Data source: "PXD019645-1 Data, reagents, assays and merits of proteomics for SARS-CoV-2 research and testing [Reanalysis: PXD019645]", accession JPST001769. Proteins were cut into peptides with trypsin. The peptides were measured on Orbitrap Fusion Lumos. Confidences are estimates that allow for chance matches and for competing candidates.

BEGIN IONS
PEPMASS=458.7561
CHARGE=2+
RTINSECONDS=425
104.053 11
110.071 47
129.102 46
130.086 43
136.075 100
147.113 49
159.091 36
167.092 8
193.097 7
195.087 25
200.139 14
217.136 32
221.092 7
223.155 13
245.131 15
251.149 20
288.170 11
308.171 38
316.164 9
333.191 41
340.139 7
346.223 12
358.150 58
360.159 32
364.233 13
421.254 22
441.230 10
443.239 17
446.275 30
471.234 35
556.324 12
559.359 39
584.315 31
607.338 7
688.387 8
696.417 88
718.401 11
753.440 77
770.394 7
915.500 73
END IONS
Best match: YGHLLWK (0.99)
Formula: C46H65N11O9 | Monoisotopic mass: 915.4967 Da | Explained intensity: 80% | Backbone bonds with an ion: 6 of 6 | Precursor neutral mass: 915.498 Da
Marked peaks: imm(H) = 110.071, y1-H2O = 129.102, y1-NH3 = 130.086, imm(Y) = 136.075, y1 = 147.113, imm(W) = 159.091, internal GH-CO = 167.092, a2 = 193.097, internal GH = 195.087, b2 = 221.092, internal HL-CO = 223.155, internal HL = 251.149, internal GHL = 308.171, y2-NH3 = 316.164, y2 = 333.191, b3-H2O = 340.139, b3 = 358.150, internal HLL = 364.233, internal GHLL = 421.254, a4 = 443.239, y3 = 446.275, b4 = 471.234, a5 = 556.324, y4 = 559.359, b5 = 584.315, y5 = 696.417, y6 = 753.440, b6 = 770.394